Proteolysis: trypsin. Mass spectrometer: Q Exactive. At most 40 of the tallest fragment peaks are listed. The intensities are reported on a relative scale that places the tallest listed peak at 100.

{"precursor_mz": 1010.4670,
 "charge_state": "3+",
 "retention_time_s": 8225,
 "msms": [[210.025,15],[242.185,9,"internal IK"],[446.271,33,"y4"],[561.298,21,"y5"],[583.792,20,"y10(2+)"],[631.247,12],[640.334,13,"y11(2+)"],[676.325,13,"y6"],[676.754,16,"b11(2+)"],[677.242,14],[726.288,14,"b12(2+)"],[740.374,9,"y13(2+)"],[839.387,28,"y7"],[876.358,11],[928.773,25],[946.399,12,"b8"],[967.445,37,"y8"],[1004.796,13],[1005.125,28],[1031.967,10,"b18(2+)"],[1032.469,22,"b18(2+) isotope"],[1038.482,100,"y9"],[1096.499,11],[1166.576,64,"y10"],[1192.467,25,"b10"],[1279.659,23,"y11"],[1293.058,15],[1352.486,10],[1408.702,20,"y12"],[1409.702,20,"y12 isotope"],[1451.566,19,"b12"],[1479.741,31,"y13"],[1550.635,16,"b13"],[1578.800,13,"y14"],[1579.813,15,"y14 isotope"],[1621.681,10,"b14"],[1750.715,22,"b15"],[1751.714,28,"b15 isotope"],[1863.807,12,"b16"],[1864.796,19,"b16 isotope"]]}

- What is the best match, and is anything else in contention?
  {"MDNSRDLNMDC(cam)VVAEIKAQYDDIASR": "very strong"}

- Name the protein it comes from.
  Keratin, type II cuticular Hb1 (Krt81, Q9ERE2, Mus musculus), residues 263 to 288; it is shared, with other genes numbering 3.